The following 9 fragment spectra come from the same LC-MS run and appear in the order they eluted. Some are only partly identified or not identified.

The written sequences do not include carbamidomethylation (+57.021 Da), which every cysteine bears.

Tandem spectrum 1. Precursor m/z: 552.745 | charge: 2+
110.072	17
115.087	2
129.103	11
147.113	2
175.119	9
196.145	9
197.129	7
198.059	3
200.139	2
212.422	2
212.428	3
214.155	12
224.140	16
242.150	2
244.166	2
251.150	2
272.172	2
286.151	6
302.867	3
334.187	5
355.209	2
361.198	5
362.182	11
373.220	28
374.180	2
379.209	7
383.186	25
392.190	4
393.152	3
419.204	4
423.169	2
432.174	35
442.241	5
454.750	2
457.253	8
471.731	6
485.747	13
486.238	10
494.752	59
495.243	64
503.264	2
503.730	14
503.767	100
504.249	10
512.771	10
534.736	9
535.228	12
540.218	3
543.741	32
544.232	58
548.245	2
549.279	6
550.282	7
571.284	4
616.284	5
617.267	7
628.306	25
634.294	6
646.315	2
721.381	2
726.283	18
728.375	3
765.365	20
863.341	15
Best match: QLHGES[Phospho]PTR (confidence 0.99)
Modified residues: phosphorylation on S6
Formula: C42H70N15O18P
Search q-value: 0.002
Taxon: Homo sapiens
Residues the ladder does not order: Q1-L2, G4-E5, P7-T8
Fragment assignments:
110.072	17	immonium H
115.087	2	none
129.103	11	none
147.113	2	none
175.119	9	y1
196.145	9	none
197.129	7	none
198.059	3	none
200.139	2	none
212.422	2	none
212.428	3	none
214.155	12	a2
224.140	16	b2-H2O
242.150	2	b2
244.166	2	none
251.150	2	int. LH
272.172	2	none
286.151	6	none
302.867	3	none
334.187	5	none
355.209	2	y3-H2O
361.198	5	b3-H2O
362.182	11	b3-NH3
373.220	28	y3
374.180	2	none
379.209	7	b3
383.186	25	y7-H3PO4^2+
392.190	4	none
393.152	3	none
419.204	4	b4-NH3
423.169	2	y7-H2O^2+
432.174	35	y7^2+
442.241	5	y4-H3PO4
454.750	2	none
457.253	8	none
471.731	6	none
485.747	13	none
486.238	10	none
494.752	59	none
495.243	64	none
503.264	2	none
503.730	14	none
503.767	100	none
504.249	10	none
512.771	10	none
534.736	9	none
535.228	12	none
540.218	3	y4
543.741	32	p-H2O^2+
544.232	58	p-NH3^2+
548.245	2	b5-NH3
549.279	6	none
550.282	7	none
571.284	4	y5-H3PO4
616.284	5	none
617.267	7	none
628.306	25	y6-H3PO4
634.294	6	b6-H3PO4
646.315	2	none
721.381	2	none
726.283	18	y6
728.375	3	none
765.365	20	y7-H3PO4
863.341	15	y7

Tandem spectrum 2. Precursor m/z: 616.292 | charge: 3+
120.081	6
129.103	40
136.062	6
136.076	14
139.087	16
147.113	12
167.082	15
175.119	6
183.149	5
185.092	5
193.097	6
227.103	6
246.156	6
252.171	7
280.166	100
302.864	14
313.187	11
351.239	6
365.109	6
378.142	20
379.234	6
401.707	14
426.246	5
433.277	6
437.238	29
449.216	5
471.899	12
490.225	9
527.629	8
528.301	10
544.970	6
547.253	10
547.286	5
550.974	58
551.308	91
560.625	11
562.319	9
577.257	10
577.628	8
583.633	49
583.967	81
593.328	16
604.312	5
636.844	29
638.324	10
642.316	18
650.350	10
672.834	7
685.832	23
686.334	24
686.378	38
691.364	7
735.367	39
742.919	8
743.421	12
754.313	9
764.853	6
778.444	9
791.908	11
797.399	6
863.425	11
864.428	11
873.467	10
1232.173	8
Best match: S[Phospho]PLVSPSKS[Phospho]LEEGTKK (confidence 0.99)
Modified residues: phosphorylation on S1 and phosphorylation on S9
Formula: C73H129N19O32P2
Taxon: Homo sapiens
Residues the ladder does not order: P6-L10, G13-K15
Fragment assignments:
120.081	6	none
129.103	40	y1-H2O
136.062	6	none
136.076	14	none
139.087	16	none
147.113	12	y1
167.082	15	b2-H3PO4
175.119	6	none
183.149	5	none
185.092	5	int. SP
193.097	6	none
227.103	6	none
246.156	6	none
252.171	7	none
280.166	100	b3-H3PO4
302.864	14	none
313.187	11	int. PSK
351.239	6	none
365.109	6	none
378.142	20	b3
379.234	6	b4-H3PO4
401.707	14	none
426.246	5	none
433.277	6	y4
437.238	29	y8-H3PO4^2+
449.216	5	none
471.899	12	none
490.225	9	none
527.629	8	none
528.301	10	none
544.970	6	none
547.253	10	none
547.286	5	none
550.974	58	none
551.308	91	none
560.625	11	y15^3+
562.319	9	y5
577.257	10	none
577.628	8	none
583.633	49	p-H3PO4^3+
583.967	81	p-H3PO4^3+ isotope
593.328	16	y11-H3PO4^2+
604.312	5	none
636.844	29	y12-H3PO4^2+
638.324	10	none
642.316	18	y11^2+
650.350	10	b7-H3PO4
672.834	7	none
685.832	23	y12^2+
686.334	24	y12^2+ isotope
686.378	38	y13-H3PO4^2+
691.364	7	y6
735.367	39	y13^2+
742.919	8	y14-H3PO4^2+
743.421	12	y14-H3PO4^2+ isotope
754.313	9	none
764.853	6	none
778.444	9	b8-H3PO4
791.908	11	y14^2+
797.399	6	none
863.425	11	none
864.428	11	none
873.467	10	y8-H3PO4
1232.173	8	none

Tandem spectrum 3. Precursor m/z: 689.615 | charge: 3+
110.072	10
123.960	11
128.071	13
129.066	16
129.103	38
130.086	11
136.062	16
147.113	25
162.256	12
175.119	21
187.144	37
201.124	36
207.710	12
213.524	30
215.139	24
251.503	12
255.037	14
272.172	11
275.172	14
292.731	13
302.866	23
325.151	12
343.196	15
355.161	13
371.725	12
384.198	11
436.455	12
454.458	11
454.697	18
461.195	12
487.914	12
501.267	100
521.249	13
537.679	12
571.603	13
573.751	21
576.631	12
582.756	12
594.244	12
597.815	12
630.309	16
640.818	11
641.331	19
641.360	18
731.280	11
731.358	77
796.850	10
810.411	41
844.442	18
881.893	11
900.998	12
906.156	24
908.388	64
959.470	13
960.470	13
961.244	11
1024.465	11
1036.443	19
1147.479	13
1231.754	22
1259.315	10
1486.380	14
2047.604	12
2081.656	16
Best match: SS[Phospho]PAYCTSSSDITEPEQK (confidence 0.65); S[Phospho]SPAYCTSSSDITEPEQK (confidence 0.20); SSPAYCTS[Phospho]SSDITEPEQK (confidence 0.05)
The doubt is over which residue is modified.
Taxon: Homo sapiens
Fragment assignments for the leading candidate:
110.072	10	none
123.960	11	none
128.071	13	none
129.066	16	none
129.103	38	y1-H2O
130.086	11	y1-NH3
136.062	16	none
147.113	25	y1
162.256	12	none
175.119	21	none
187.144	37	none
201.124	36	none
207.710	12	none
213.524	30	none
215.139	24	none
251.503	12	none
255.037	14	b2
272.172	11	none
275.172	14	y2
292.731	13	none
302.866	23	none
325.151	12	b4-H3PO4
343.196	15	none
355.161	13	int. PEQ
371.725	12	none
384.198	11	none
436.455	12	none
454.458	11	none
454.697	18	none
461.195	12	none
487.914	12	none
501.267	100	y4
521.249	13	none
537.679	12	none
571.603	13	none
573.751	21	none
576.631	12	none
582.756	12	none
594.244	12	none
597.815	12	none
630.309	16	y5
640.818	11	none
641.331	19	none
641.360	18	none
731.280	11	none
731.358	77	y6
796.850	10	none
810.411	41	none
844.442	18	y7
881.893	11	none
900.998	12	none
906.156	24	none
908.388	64	none
959.470	13	y8
960.470	13	y8 isotope
961.244	11	none
1024.465	11	none
1036.443	19	none
1147.479	13	none
1231.754	22	none
1259.315	10	none
1486.380	14	none
2047.604	12	none
2081.656	16	none

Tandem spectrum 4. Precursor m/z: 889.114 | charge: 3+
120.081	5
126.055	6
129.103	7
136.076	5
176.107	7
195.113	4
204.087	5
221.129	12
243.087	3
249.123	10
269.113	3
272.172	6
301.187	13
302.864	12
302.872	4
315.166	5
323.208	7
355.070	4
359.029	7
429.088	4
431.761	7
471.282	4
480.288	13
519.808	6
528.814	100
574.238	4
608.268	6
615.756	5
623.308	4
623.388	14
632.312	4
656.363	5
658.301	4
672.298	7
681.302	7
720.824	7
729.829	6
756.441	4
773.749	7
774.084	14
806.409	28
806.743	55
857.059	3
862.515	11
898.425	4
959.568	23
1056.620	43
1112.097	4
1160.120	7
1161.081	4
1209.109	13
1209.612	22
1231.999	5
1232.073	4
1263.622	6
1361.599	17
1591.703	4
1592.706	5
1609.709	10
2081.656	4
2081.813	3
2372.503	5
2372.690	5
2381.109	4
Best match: FTPPAESGS[Phospho]PSKETLPPPAAPPKPGK (confidence 0.30); FTPPAESGSPS[Phospho]KETLPPPAAPPKPGK (confidence 0.15); FTPPAES[Phospho]GSPSKETLPPPAAPPKPGK (confidence 0.05); FTPPAESGSPSKET[Phospho]LPPPAAPPKPGK (confidence 0.05)
The doubt is over which residue is modified.
Fragment assignments for the leading candidate:
120.081	5	immonium F
126.055	6	none
129.103	7	y1-H2O
136.076	5	none
176.107	7	none
195.113	4	int. PP
204.087	5	none
221.129	12	a2
243.087	3	none
249.123	10	b2
269.113	3	none
272.172	6	none
301.187	13	y3
302.864	12	none
302.872	4	none
315.166	5	none
323.208	7	int. PPK
355.070	4	none
359.029	7	none
429.088	4	none
431.761	7	y9^2+
471.282	4	none
480.288	13	y10^2+
519.808	6	none
528.814	100	y11^2+
574.238	4	none
608.268	6	none
615.756	5	none
623.308	4	none
623.388	14	y6
632.312	4	none
656.363	5	int. PSKETL
658.301	4	none
672.298	7	none
681.302	7	none
720.824	7	none
729.829	6	none
756.441	4	none
773.749	7	none
774.084	14	none
806.409	28	y24^3+
806.743	55	y24^3+ isotope
857.059	3	none
862.515	11	y9
898.425	4	none
959.568	23	y10
1056.620	43	y11
1112.097	4	none
1160.120	7	y24-H3PO4^2+
1161.081	4	none
1209.109	13	y24^2+
1209.612	22	y24^2+ isotope
1231.999	5	none
1232.073	4	none
1263.622	6	none
1361.599	17	none
1591.703	4	b15-H2O
1592.706	5	b15-H2O isotope
1609.709	10	b15
2081.656	4	none
2081.813	3	none
2372.503	5	none
2372.690	5	none
2381.109	4	none

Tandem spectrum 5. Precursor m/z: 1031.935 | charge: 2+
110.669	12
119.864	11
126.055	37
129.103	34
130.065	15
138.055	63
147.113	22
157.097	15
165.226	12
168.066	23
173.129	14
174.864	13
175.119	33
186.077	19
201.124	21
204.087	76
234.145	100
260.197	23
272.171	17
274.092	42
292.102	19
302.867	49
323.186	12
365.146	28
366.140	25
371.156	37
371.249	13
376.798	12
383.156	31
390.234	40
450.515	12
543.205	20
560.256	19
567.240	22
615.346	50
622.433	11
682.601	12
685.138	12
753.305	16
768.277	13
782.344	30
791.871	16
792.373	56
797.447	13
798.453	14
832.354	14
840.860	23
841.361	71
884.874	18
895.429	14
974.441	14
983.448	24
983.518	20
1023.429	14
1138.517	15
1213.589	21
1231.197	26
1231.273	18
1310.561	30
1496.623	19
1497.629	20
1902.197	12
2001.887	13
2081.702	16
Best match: [Gln->pyro-Glu]-QPSSPSGEGDGGELS[Phospho]PQGVSK (confidence 0.99)
Modified residues: cyclisation to pyroglutamate on the N-terminus and phosphorylation on S15
Formula: C81H128N23O38P
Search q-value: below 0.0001
Taxon: Homo sapiens
Residues the ladder does not order: Q1-S4, P5-S6, G7-E8, G9-D10, G11-E13, P16-Q17, G18-V19
Fragment assignments:
110.669	12	none
119.864	11	none
126.055	37	none
129.103	34	y1-H2O
130.065	15	none
138.055	63	none
147.113	22	y1
157.097	15	none
165.226	12	none
168.066	23	none
173.129	14	none
174.864	13	none
175.119	33	none
186.077	19	none
201.124	21	none
204.087	76	none
234.145	100	y2
260.197	23	none
272.171	17	none
274.092	42	none
292.102	19	none
302.867	49	none
323.186	12	none
365.146	28	b4-H2O
366.140	25	none
371.156	37	int. PSGE
371.249	13	none
376.798	12	none
383.156	31	b4
390.234	40	y4
450.515	12	none
543.205	20	int. PSGEGD
560.256	19	none
567.240	22	b6
615.346	50	y6
622.433	11	none
682.601	12	none
685.138	12	none
753.305	16	b8
768.277	13	none
782.344	30	y7
791.871	16	y17-H3PO4^2+
792.373	56	none
797.447	13	y8-H3PO4
798.453	14	none
832.354	14	y17-NH3^2+
840.860	23	y17^2+
841.361	71	none
884.874	18	none
895.429	14	y8
974.441	14	none
983.448	24	none
983.518	20	y10-H3PO4
1023.429	14	p-NH3^2+
1138.517	15	y11
1213.589	21	none
1231.197	26	none
1231.273	18	none
1310.561	30	y13
1496.623	19	y15
1497.629	20	y15 isotope
1902.197	12	none
2001.887	13	none
2081.702	16	none

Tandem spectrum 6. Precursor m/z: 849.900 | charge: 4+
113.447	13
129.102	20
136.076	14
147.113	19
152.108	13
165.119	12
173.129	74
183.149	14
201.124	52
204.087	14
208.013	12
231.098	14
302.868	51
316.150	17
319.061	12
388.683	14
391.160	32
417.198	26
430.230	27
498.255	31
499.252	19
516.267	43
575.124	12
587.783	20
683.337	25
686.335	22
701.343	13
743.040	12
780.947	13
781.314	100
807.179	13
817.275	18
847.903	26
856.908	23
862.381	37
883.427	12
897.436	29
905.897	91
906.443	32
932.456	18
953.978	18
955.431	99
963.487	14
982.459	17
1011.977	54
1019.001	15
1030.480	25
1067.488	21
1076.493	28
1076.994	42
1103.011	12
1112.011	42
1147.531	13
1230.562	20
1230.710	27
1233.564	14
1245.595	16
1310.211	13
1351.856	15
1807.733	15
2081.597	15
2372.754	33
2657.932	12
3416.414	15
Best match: TVTDVSTIDGNAAELVSGRPVSDTTEPSS[Phospho]PEGK (confidence 0.85)
Modified residues: phosphorylation on S29
Formula: C137H227N38O60P
Residues the ladder does not order: T1-V2, T3-D4, S6-D9, G10-N11, G18-E26, P27-S29, P30-G32
Fragment assignments:
113.447	13	none
129.102	20	y1-H2O
136.076	14	none
147.113	19	y1
152.108	13	none
165.119	12	none
173.129	74	a2
183.149	14	none
201.124	52	b2
204.087	14	none
208.013	12	none
231.098	14	int. TE
302.868	51	none
316.150	17	y3-NH3
319.061	12	none
388.683	14	none
391.160	32	y7^2+
417.198	26	b4
430.230	27	y4
498.255	31	b5-H2O
499.252	19	y5-H3PO4
516.267	43	b5
575.124	12	none
587.783	20	none
683.337	25	y7-H3PO4
686.335	22	b7-H2O
701.343	13	none
743.040	12	none
780.947	13	none
781.314	100	y7
807.179	13	none
817.275	18	none
847.903	26	none
856.908	23	y17-H3PO4^2+
862.381	37	y16^2+
883.427	12	none
897.436	29	none
905.897	91	y17^2+
906.443	32	y18-H3PO4^2+
932.456	18	b9
953.978	18	none
955.431	99	y18^2+
963.487	14	none
982.459	17	none
1011.977	54	y19^2+
1019.001	15	none
1030.480	25	none
1067.488	21	y20-H2O^2+
1076.493	28	y20^2+
1076.994	42	y20^2+ isotope
1103.011	12	y21-H2O^2+
1112.011	42	y21^2+
1147.531	13	y22^2+
1230.562	20	none
1230.710	27	none
1233.564	14	none
1245.595	16	b13
1310.211	13	none
1351.856	15	none
1807.733	15	none
2081.597	15	none
2372.754	33	none
2657.932	12	none
3416.414	15	none

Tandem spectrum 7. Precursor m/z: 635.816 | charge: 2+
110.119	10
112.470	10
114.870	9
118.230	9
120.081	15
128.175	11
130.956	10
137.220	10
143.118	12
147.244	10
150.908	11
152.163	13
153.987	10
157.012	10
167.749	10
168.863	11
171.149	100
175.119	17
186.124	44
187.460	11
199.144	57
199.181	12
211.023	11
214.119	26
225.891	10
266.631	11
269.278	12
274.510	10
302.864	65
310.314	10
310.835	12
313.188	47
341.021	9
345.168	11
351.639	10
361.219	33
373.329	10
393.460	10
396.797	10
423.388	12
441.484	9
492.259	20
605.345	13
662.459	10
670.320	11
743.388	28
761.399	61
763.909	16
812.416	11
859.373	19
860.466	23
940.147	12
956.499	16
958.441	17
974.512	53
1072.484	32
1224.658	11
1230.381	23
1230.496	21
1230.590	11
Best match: VVNVSS[Phospho]IMSVR (confidence 0.65); VVNVS[Phospho]SIMSVR (confidence 0.35)
The doubt is over which residue is modified.
Taxon: Homo sapiens
Fragment assignments for the leading candidate:
110.119	10	none
112.470	10	none
114.870	9	none
118.230	9	none
120.081	15	none
128.175	11	none
130.956	10	none
137.220	10	none
143.118	12	none
147.244	10	none
150.908	11	none
152.163	13	none
153.987	10	none
157.012	10	none
167.749	10	none
168.863	11	none
171.149	100	a2
175.119	17	y1
186.124	44	int. VN-CO
187.460	11	none
199.144	57	b2
199.181	12	none
211.023	11	none
214.119	26	int. VN
225.891	10	none
266.631	11	none
269.278	12	none
274.510	10	none
302.864	65	none
310.314	10	none
310.835	12	none
313.188	47	b3
341.021	9	none
345.168	11	none
351.639	10	none
361.219	33	y3
373.329	10	none
393.460	10	none
396.797	10	none
423.388	12	none
441.484	9	none
492.259	20	y4
605.345	13	y5
662.459	10	none
670.320	11	none
743.388	28	none
761.399	61	y7-H3PO4
763.909	16	none
812.416	11	none
859.373	19	y7
860.466	23	y8-H3PO4
940.147	12	none
956.499	16	none
958.441	17	y8
974.512	53	y9-H3PO4
1072.484	32	y9
1224.658	11	none
1230.381	23	none
1230.496	21	none
1230.590	11	none

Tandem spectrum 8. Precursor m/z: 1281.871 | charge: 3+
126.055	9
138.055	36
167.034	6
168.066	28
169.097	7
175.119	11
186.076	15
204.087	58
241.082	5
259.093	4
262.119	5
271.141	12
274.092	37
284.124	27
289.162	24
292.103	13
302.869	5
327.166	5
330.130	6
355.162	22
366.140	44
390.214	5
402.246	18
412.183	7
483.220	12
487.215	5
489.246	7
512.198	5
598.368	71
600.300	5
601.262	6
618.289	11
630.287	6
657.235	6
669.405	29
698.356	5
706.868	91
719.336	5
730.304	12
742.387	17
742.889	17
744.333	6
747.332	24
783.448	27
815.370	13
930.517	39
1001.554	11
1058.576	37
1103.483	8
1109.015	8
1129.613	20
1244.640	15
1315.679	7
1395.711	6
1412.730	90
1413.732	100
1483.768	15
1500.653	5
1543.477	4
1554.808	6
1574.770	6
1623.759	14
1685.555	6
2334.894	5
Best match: GVNFAEEPMQSDS[Phospho]EDGEEEEAAPADAGAFNAPVINR (confidence 0.50); GVNFAEEPMQS[Phospho]DSEDGEEEEAAPADAGAFNAPVINR (confidence 0.45)
The doubt is over which residue is modified.
Taxon: Homo sapiens
Fragment assignments for the leading candidate:
126.055	9	none
138.055	36	none
167.034	6	none
168.066	28	none
169.097	7	int. AP
175.119	11	y1
186.076	15	none
204.087	58	none
241.082	5	int. EE-H2O
259.093	4	int. EE
262.119	5	int. NF
271.141	12	b3
274.092	37	none
284.124	27	int. PAD
289.162	24	y2
292.103	13	none
302.869	5	none
327.166	5	none
330.130	6	int. AEE
355.162	22	int. APAD
366.140	44	none
390.214	5	none
402.246	18	y3
412.183	7	int. PADAG
483.220	12	int. PADAGA
487.215	5	none
489.246	7	b5
512.198	5	none
598.368	71	y5
600.300	5	none
601.262	6	b6-NH3
618.289	11	b6
630.287	6	none
657.235	6	none
669.405	29	y6
698.356	5	y14-NH3^2+
706.868	91	y14^2+
719.336	5	a7
730.304	12	b7-NH3
742.387	17	y15^2+
742.889	17	y15^2+ isotope
744.333	6	none
747.332	24	b7
783.448	27	y7
815.370	13	none
930.517	39	y8
1001.554	11	y9
1058.576	37	y10
1103.483	8	b10
1109.015	8	none
1129.613	20	y11
1244.640	15	y12
1315.679	7	y13
1395.711	6	y14-NH3
1412.730	90	y14
1413.732	100	y14 isotope
1483.768	15	y15
1500.653	5	none
1543.477	4	none
1554.808	6	y16
1574.770	6	none
1623.759	14	none
1685.555	6	none
2334.894	5	none

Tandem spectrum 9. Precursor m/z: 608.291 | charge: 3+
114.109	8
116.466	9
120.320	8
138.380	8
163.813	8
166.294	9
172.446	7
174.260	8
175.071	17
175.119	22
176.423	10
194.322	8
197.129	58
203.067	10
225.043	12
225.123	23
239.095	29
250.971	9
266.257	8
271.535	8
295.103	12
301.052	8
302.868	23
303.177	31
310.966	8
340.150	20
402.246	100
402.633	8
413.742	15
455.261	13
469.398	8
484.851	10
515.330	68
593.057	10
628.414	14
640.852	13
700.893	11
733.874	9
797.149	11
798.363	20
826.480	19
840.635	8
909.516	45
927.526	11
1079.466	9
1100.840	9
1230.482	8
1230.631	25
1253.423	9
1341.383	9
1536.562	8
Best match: [Gln->pyro-Glu]-QIDSGSNLTT[Phospho]DLIVQR (confidence 0.98)
Modified residues: cyclisation to pyroglutamate on the N-terminus and phosphorylation on T10
Formula: C73H124N21O31P
Taxon: Homo sapiens
Residues the ladder does not order: Q1-I2, S4-L8, T9-D11
Fragment assignments:
114.109	8	none
116.466	9	none
120.320	8	none
138.380	8	none
163.813	8	none
166.294	9	none
172.446	7	none
174.260	8	none
175.071	17	int. DS-CO
175.119	22	y1
176.423	10	none
194.322	8	none
197.129	58	a2
203.067	10	int. DS
225.043	12	none
225.123	23	b2
239.095	29	none
250.971	9	none
266.257	8	none
271.535	8	none
295.103	12	none
301.052	8	none
302.868	23	none
303.177	31	y2
310.966	8	none
340.150	20	b3
402.246	100	y3
402.633	8	none
413.742	15	y7-H3PO4^2+
455.261	13	none
469.398	8	none
484.851	10	none
515.330	68	y4
593.057	10	none
628.414	14	y5
640.852	13	none
700.893	11	none
733.874	9	none
797.149	11	none
798.363	20	b8
826.480	19	y7-H3PO4
840.635	8	none
909.516	45	none
927.526	11	y8-H3PO4
1079.466	9	none
1100.840	9	none
1230.482	8	none
1230.631	25	none
1253.423	9	none
1341.383	9	none
1536.562	8	none

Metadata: Organism: Homo sapiens. Cryostat sections lysed in SDS/DTT, alkylated, ethanol precipitated; lysines chemically acetylated with NAS-d3 for global/acetylome, or Fe(III)-IMAC phosphopeptide enrichment; tryptic digestion; nanoLC C18 on Q Exactive HF-X, top20 or top15 DDA. Cleavage enzyme: trypsin. Ions fragmented via HCD.